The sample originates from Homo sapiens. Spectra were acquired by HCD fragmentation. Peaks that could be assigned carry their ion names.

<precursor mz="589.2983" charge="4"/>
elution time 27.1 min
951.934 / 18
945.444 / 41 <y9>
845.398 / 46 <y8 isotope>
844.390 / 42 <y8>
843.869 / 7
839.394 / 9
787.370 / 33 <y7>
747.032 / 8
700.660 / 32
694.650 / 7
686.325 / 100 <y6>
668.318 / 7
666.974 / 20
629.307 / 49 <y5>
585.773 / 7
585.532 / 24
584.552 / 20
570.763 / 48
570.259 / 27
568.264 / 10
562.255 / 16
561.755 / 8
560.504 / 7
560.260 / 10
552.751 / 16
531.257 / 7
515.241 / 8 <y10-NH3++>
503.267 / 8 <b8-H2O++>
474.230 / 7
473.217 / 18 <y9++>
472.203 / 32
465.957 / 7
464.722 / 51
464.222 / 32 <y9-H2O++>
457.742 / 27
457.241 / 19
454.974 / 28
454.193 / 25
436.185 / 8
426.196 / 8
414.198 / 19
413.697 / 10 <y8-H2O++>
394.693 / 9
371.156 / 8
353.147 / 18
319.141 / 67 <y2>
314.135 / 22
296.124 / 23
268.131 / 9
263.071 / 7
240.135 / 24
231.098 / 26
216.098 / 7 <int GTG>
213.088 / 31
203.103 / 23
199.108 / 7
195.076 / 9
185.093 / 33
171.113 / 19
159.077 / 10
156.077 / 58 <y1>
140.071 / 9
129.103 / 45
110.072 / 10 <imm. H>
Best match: (+43.01)-HMEIDIIKRETTGTGPNVYH
Probability: 90%
Formula: C101H160N30O33S; Calculated monoisotopic mass: 2353.1485 Da; Explained intensity: 38%; Backbone bonds with an ion: 7 of 19; From protein: Vacuolar protein sorting-associated protein 26B (VPS26B, Q4G0F5); Residues: 204-223; Residues the ladder does not order: H1-T11, P16-V18